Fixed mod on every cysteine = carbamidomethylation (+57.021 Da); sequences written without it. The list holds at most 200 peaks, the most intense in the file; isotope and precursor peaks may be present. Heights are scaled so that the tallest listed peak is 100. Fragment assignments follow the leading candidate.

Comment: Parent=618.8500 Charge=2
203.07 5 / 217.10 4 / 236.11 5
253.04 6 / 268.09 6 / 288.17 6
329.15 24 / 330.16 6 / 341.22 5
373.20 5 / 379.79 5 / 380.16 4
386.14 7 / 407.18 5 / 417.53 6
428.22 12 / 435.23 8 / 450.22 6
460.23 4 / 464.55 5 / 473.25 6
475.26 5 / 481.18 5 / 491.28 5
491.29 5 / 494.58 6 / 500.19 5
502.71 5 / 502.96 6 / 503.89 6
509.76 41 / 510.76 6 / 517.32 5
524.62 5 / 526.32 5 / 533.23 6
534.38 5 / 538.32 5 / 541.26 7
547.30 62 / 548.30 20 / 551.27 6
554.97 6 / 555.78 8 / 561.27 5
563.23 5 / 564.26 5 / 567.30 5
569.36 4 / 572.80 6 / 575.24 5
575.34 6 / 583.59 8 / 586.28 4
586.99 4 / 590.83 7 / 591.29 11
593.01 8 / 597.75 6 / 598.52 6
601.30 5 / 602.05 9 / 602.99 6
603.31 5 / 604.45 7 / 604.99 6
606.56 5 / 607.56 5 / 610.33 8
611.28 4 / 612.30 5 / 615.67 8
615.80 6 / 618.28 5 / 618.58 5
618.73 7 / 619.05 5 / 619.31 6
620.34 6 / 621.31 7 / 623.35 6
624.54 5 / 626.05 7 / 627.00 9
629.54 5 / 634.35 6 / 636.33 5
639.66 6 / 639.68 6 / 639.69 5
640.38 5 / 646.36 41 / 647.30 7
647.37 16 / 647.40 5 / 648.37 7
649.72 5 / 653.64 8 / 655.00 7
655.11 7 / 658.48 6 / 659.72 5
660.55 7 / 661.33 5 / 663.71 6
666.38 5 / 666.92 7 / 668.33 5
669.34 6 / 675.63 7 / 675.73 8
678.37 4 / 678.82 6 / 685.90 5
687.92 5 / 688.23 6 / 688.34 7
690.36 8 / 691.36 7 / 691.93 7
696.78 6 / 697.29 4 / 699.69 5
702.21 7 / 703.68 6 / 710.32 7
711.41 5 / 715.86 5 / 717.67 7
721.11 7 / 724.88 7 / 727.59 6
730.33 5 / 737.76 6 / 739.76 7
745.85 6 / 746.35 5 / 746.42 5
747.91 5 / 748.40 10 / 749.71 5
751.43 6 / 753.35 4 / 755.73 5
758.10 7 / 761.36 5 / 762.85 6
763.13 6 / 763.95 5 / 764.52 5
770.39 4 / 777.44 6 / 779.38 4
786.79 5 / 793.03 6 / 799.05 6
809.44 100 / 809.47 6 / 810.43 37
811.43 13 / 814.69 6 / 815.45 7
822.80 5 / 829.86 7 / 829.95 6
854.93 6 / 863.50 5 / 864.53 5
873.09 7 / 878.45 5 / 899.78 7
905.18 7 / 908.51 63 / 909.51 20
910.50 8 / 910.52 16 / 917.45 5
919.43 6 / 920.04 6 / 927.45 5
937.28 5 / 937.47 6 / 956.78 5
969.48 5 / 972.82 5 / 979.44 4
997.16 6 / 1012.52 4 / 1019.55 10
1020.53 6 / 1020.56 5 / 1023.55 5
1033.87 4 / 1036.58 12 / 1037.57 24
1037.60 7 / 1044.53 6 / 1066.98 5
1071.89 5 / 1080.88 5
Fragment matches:
  809.44 y_7
  908.51 y_8
  547.30 y_5
  646.36 y_6
  329.15 b_3
  909.51 y_8 isotope
  548.30 y_5 isotope
  1036.58 y_9
  428.22 b_4
  591.29 b_5
  1019.55 y_9-NH3
  690.36 b_6
  647.30 y_6 isotope
  1020.53 y_9-NH3 isotope
Proposed peptide: SLQVYVGPFVK
Confidence: confident, 99%
Not ruled out: none
PTMs: none
Formula: C60H93N13O15
Theoretical neutral mass: 1235.6914 Da
Precursor error: -4.8 ppm
Explained intensity: 25%
Cleavages seen: 5 of 10
Protein match: Polyadenylate-binding protein (PABP1D, A0AA51UD16)
Position in protein: 162-172
Order not shown by the fragments: S1-L2, G7-K11

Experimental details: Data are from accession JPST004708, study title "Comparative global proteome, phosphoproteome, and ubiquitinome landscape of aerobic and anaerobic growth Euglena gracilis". The sample material stems from Euglena gracilis. The sample was digested using trypsin. Fragment masses are of low resolution, good to about 0.5 m/z.